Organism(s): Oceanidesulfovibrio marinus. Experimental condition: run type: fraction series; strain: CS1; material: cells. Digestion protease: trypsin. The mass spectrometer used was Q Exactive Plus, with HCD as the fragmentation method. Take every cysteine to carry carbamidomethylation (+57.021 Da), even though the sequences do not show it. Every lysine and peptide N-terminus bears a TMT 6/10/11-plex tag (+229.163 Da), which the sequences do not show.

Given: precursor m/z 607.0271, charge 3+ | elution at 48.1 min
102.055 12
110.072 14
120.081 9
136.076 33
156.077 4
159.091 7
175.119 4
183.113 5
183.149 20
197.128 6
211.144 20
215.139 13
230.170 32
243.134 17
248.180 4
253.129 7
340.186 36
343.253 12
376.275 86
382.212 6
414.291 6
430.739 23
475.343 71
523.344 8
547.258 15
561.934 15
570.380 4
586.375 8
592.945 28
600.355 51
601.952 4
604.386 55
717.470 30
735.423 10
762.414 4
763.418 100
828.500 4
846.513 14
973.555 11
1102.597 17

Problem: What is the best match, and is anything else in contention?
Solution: IAGEYPLEIEVK (99%)

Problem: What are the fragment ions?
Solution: {"imm. E": 102.055, "imm. Y": 136.076, "internal PL-CO": 183.149, "internal PL": 211.144, "internal LE-CO": 215.139, "intact tag": 230.170, "internal LE": 243.134, "internal PLE": 340.186, "b1+": 343.253, "y1+": 376.275, "b2+": 414.291, "y2+": 475.343, "y3-H2O+": 586.375, "b4+": 600.355, "y3+": 604.386, "y4+": 717.470, "a5+": 735.423, "b5+": 763.418, "y5-H2O+": 828.500, "y5+": 846.513, "b7+": 973.555, "b8+": 1102.597}